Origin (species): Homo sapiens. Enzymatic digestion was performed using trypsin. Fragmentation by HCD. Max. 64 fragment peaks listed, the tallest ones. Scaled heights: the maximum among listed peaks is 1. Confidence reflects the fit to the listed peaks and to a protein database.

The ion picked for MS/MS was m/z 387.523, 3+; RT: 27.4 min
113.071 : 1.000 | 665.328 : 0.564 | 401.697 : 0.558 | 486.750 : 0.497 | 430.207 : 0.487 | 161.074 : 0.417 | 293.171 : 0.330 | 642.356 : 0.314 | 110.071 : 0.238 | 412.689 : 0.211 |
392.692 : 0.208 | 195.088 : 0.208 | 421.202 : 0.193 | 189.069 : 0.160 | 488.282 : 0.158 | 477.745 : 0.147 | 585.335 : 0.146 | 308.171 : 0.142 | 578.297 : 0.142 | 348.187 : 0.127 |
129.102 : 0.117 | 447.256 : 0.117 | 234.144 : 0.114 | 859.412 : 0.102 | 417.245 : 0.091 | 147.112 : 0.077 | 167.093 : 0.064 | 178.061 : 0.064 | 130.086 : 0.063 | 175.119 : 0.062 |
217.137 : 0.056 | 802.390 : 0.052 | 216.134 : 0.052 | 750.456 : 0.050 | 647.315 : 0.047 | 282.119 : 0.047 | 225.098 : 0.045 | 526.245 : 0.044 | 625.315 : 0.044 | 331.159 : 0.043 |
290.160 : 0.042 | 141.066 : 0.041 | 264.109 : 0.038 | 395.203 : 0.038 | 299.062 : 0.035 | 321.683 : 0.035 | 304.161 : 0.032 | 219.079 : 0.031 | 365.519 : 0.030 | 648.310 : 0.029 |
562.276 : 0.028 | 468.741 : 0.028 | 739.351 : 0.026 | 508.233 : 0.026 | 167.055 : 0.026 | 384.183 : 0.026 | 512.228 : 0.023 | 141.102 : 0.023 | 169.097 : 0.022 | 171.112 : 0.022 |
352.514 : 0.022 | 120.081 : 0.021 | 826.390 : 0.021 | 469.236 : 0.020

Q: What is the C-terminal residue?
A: Lysine, symbol K.

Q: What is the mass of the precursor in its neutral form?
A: 1159.547 Da. Working: subtract the proton mass 1.00728 from the m/z, then multiply by 3.

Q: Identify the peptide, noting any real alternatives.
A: GMIGHSMVNSK
How sure: 99%

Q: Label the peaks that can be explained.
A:
mz,ion
110.07,imm(H)
129.10,y1-H2O
130.09,y1-NH3
147.11,y1
161.07,a2
167.09,GH-CO internal
171.11,IG internal
189.07,b2
195.09,GH internal
216.13,y2-H2O
219.08,SM internal
225.10,HS internal
234.14,y2
264.11,GHS-H2O internal
282.12,GHS internal
308.17,IGH internal
331.16,y3-NH3
348.19,y3
392.69,y7-H2O^2+
395.20,IGHS internal
401.70,y7^2+
421.20,y8-H2O^2+
430.21,y8^2+
447.26,y4
477.75,y9-H2O^2+
486.75,y9^2+
578.30,y5
647.32,y6-H2O
665.33,y6
802.39,y7
859.41,y8